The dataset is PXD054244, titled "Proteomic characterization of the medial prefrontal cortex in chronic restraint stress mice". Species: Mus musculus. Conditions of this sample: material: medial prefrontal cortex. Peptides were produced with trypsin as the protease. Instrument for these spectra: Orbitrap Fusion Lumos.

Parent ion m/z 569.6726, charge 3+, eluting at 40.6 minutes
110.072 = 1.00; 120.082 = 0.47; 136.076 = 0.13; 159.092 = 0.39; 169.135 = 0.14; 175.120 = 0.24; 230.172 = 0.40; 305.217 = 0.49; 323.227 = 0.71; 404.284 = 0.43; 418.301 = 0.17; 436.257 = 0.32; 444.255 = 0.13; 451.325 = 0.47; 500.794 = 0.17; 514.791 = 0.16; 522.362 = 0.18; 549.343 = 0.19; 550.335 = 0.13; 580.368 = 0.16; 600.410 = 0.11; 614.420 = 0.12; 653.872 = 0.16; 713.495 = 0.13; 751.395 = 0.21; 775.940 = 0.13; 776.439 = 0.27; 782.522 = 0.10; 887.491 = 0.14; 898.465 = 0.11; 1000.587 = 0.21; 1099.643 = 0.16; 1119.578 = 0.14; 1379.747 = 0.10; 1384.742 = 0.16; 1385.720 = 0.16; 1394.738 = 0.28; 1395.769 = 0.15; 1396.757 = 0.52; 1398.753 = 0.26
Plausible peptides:
#1 [+304.2071]-RFC[+57.0215]FLVEK[+304.2071] [strong]
Mods: a TMTpro tag on the N-terminus, carbamidomethylation on C3 and a TMTpro tag on K8
Elemental formula: C67[13C]14H129N15[15N]4O18S
Theoretical neutral mass: 1705.9835 Da
Precursor mass error: +7.3 ppm
Cleavages seen: 3 of 7
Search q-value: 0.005
From protein: BAR/IMD domain-containing adapter protein 2 (Baiap2, Q8BKX1)
Residues: 193-200
Protein's organism: Mus musculus
Stretches of unproven order: R1-L5
Ions assigned: 451.325: y1, 120.082: F immonium, 751.395: b3-NH3, 514.791: b5 2+, 580.368: y2, 898.465: b4-NH3